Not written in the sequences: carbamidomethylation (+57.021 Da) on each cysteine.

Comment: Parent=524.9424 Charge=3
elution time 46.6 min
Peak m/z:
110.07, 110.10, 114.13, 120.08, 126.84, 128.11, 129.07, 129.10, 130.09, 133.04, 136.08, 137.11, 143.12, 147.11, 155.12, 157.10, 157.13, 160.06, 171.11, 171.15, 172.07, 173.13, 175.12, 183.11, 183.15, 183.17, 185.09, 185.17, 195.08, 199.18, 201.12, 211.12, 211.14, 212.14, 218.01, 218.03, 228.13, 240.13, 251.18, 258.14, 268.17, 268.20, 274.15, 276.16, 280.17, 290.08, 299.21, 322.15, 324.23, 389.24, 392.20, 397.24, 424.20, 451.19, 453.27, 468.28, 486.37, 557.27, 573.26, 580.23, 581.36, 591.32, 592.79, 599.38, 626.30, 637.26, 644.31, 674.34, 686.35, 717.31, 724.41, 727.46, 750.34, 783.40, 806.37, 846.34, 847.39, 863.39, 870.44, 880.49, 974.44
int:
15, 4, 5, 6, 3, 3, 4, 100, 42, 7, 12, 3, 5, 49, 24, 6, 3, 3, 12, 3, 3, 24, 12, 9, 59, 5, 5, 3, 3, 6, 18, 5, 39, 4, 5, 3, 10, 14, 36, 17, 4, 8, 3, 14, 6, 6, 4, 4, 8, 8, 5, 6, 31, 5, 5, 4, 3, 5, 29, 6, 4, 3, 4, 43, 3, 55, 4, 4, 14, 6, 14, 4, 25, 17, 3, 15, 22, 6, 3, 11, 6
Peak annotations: y1 (147.11) | y2 (276.16) | y3 (389.24) | y5 (599.38) | b2 (268.20) | b3 (397.24) | b4 (557.27) | b5 (717.31) | b6 (846.34) | b7 (974.44) | b9 2+ (592.79) | y1-H2O (129.10) | y1-NH3 (130.09) | y2-H2O (258.14) | y5-H2O (581.36) | y10-H2O 2+ (644.31) | b2-NH3 (251.18) | internal PLL (324.23) | internal PLLE (453.27) | internal EKPL (468.28) | immonium C(cam) (133.04)
Putative peptide: (+26)-LKECCEKPLLEK - highly likely, 90%
Modifications: an acetaldehyde adduct on the N-terminus
Theoretical neutral mass: 1571.8051 Da
Mass error: +0.1 ppm
Explained intensity: 38%
Bonds covered: 9 of 11
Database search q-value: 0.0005

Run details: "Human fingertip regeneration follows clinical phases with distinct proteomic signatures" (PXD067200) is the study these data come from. Species sampled: Homo sapiens. Human fingertip amputations were treated with a silicone finger cap with a reservoir from which wound fluid was collected at regular intervals during regeneration. Wound fluid proteomes were profiled by gel-based LC-MS/MS to characterize four clinically defined regeneration phases (coagulation, hypergranulation, proliferation, epithelialization). Each wound fluid sample was separated on a gel and cut into several regions that were measured separately. Conditions of this sample: material: wound fluid; clinical group: fingertip amputation wound; treatment: silicone finger cap. Proteins were digested with trypsin. Spectra were acquired on Q Exactive HF.